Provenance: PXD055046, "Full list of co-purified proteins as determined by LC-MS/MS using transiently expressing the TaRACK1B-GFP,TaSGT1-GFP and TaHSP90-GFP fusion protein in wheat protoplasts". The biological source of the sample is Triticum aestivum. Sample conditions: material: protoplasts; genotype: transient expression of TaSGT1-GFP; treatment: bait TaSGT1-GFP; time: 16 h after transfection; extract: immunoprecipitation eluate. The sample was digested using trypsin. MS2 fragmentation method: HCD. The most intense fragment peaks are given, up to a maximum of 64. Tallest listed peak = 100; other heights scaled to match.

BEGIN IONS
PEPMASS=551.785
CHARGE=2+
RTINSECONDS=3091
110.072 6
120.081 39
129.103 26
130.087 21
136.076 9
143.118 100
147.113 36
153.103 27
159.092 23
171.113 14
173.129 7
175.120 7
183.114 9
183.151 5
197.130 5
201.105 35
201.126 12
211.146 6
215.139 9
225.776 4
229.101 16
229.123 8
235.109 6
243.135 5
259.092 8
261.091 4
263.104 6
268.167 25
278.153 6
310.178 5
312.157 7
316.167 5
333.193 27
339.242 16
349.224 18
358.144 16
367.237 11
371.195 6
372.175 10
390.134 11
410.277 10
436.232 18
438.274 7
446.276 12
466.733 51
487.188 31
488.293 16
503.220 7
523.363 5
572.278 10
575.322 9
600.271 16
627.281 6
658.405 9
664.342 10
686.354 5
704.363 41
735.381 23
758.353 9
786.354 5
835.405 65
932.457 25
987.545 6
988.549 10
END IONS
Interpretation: GLPMEELWK
Posterior probability: 0.50
Other contenders: GIPMEELWK, probability 0.50
I/L variants: identical fragment masses.
Neutral mass: 1101.555 Da
Matched peaks under the best match: a2 (143.118); y6 (835.405); y7 2+ (466.733); y5 (704.363); y1 (147.113); int PM-CO (201.105); int PMEE (487.188); y2 (333.193); b2-H2O (153.103); y1-H2O (129.103); y7 (932.457); b3 (268.167); immonium W (159.092); y1-NH3 (130.087); int PMEEL (600.271); int PM (229.101); int PME (358.144); b2 (171.113); y3 (446.276); int MEE (390.134); int EEL (372.175); int EL-CO (215.139); y4 (575.322); int EE (259.092); int MEEL (503.220); int LP (211.146); y5-H2O (686.354); int EL (243.135); int PMEELW (786.354); int LP-CO (183.151); y2-NH3 (316.167); int ME (261.091)